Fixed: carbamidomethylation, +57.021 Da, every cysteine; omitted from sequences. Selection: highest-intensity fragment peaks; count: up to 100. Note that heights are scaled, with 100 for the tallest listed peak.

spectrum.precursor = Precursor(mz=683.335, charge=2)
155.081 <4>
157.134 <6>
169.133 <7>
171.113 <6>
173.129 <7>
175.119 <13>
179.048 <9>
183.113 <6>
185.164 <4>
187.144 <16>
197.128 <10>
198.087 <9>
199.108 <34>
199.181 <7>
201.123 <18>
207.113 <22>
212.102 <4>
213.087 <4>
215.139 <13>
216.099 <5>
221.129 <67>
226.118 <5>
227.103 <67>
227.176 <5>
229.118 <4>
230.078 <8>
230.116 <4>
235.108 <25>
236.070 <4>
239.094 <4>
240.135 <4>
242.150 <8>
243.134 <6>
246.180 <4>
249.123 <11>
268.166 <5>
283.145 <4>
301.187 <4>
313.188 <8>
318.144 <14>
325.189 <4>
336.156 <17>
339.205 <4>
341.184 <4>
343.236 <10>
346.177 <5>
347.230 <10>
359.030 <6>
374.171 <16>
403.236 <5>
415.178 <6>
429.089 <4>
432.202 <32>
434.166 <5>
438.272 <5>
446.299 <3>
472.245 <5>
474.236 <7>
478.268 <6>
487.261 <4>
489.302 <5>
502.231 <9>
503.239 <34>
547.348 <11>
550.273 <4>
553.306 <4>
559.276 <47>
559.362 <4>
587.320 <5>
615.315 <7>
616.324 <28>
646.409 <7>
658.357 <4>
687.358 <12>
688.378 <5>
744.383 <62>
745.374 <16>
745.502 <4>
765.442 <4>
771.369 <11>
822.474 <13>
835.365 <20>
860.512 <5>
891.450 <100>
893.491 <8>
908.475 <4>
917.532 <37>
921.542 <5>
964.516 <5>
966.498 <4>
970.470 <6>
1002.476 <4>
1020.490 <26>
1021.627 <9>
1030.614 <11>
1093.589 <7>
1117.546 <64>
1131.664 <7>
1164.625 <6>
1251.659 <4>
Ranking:
* TFPEFGALAPCR | 99%
Mods: only the fixed ones
Elemental formula: C62H92N16O17S
Matched intensity: 53%
Backbone bonds with an ion: 9 of 11
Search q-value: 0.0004
Observed mass: 1364.655 Da
Order taken from the database: T1-F2, P10-C11
Interpreted peaks: 175.12: y1, 432.20: y3, 503.24: y4, 616.32: y5, 687.36: y6, 744.38: y7, 891.45: y8, 1020.49: y9, 1117.55: y10, 559.28: y10²⁺, 249.12: b2, 346.18: b3, 415.18: y3-NH3, 1002.48: y9-H2O, 502.23: y9-NH3²⁺, 550.27: y10-H2O²⁺, 221.13: a2, 199.11: int PE-CO, 227.10: int PE, 242.15: int GAL, 313.19: int GALA, 374.17: int FPE, 615.32: int PEFGAL

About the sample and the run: Source organism: Aquifex aeolicus. The sample: strain: VF5; material: cells; medium: SME mineral medium with thiosulfate under H2/CO2; time: late exponential phase; extract: total protein extract (5% SDS), S-Trap digestion. The sample was digested using trypsin. Mass spectrometer Q Exactive, fragmentation HCD.